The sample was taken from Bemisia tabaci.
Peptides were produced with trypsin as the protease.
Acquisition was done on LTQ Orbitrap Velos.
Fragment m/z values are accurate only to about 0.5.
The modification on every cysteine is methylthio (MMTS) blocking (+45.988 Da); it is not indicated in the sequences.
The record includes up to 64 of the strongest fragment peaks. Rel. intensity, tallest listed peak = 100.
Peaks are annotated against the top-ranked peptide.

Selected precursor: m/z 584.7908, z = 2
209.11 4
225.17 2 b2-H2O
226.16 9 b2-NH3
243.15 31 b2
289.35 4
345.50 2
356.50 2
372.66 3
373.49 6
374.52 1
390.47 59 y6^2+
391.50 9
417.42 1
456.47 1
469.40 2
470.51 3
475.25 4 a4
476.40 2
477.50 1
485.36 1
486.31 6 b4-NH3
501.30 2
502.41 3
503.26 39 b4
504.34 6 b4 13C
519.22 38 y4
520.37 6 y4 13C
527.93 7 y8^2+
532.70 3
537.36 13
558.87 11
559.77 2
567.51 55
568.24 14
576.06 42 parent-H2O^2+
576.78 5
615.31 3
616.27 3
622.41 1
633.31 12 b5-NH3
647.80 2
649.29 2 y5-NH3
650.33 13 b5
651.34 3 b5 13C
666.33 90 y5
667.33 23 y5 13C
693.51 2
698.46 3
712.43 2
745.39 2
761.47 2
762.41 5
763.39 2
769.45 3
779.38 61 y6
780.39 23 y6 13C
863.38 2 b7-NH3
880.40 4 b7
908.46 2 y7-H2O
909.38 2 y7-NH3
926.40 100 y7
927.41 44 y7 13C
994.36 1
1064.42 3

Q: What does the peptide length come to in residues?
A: 9 amino acid residues.

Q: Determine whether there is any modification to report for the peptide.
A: No reportable modification.

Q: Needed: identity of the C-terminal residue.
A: Arginine, symbol R.

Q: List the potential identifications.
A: NQFLFETNR
Probability: 99%

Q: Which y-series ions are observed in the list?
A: y4, y5, y6, y7 and y8.